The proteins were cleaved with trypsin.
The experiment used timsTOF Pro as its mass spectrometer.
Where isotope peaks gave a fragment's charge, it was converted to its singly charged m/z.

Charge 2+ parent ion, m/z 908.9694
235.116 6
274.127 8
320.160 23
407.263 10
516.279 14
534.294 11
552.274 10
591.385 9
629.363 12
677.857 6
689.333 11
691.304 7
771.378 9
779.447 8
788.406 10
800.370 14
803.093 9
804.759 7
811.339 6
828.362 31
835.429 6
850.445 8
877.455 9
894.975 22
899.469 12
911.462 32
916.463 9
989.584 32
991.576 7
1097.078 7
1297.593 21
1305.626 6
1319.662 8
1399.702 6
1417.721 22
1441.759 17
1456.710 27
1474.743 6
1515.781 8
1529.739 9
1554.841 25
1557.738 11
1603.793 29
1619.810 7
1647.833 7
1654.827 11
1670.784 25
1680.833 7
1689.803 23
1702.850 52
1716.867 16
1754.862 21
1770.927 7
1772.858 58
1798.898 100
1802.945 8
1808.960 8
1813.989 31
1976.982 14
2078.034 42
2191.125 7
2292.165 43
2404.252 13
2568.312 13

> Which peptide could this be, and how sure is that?
FDLSNNHPLGMAIFLK (0.99)

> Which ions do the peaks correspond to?
989.58 (y9) | 828.36 (b7) | 1554.84 (y14) | 1297.59 (b12) | 1441.76 (y13) | 800.37 (a7) | 1557.74 (b14) | 407.26 (y3) | 591.39 (y5) | 779.45 (y7) | 691.30 (b6) | 835.43 (y15++) | 811.34 (b7-NH3)

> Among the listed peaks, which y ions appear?
y3, y5, y7, y9, y13, y14 and y15.

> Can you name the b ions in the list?
b6, b7, b12 and b14.